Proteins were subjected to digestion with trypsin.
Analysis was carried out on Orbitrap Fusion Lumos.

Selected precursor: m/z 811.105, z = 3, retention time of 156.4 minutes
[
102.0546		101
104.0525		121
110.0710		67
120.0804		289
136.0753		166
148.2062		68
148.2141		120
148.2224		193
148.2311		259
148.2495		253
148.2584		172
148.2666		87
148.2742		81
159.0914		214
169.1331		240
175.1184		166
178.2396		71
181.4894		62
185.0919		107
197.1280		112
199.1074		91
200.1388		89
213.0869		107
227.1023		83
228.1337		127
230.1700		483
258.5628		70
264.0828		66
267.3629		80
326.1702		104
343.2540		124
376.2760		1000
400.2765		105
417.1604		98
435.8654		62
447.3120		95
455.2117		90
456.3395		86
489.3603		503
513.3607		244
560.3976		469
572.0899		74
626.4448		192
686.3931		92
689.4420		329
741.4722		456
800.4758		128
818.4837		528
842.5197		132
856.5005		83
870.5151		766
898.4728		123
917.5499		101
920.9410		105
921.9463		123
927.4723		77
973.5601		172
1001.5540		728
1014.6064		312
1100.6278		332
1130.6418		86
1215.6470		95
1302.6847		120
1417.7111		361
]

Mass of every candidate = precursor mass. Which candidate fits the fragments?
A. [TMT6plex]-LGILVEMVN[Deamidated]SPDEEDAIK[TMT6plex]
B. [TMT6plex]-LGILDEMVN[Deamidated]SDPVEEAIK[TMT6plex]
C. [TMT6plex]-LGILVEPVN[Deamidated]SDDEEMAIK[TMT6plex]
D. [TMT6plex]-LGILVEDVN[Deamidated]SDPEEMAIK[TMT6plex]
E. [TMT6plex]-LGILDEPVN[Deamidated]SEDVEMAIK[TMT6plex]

Option B. Matched b and y ion counts: 7 for A, 18 for B, 7 for C, 7 for D and 9 for E.

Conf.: near certain
Annotated peaks:
376.2760	y1
489.3603	y2
560.3976	y3
689.4420	y4
818.4837	y5
917.5499	y6
1014.6064	y7
343.2540	b1
400.2765	b2
513.3607	b3
626.4448	b4
741.4722	b5
870.5151	b6
1001.5540	b7
1100.6278	b8
1215.6470	b9
1302.6847	b10
1417.7111	b11
800.4758	y5-H2O
842.5197	a6
973.5601	a7
169.1331	internal PV-CO
185.0919	internal DP-CO
197.1280	internal PV
213.0869	internal DP
326.1702	internal PVE
417.1604	internal VN[Deamidated]SD
455.2117	internal PVEE
102.0546	imm. E
104.0525	imm. M
230.1700	tag ion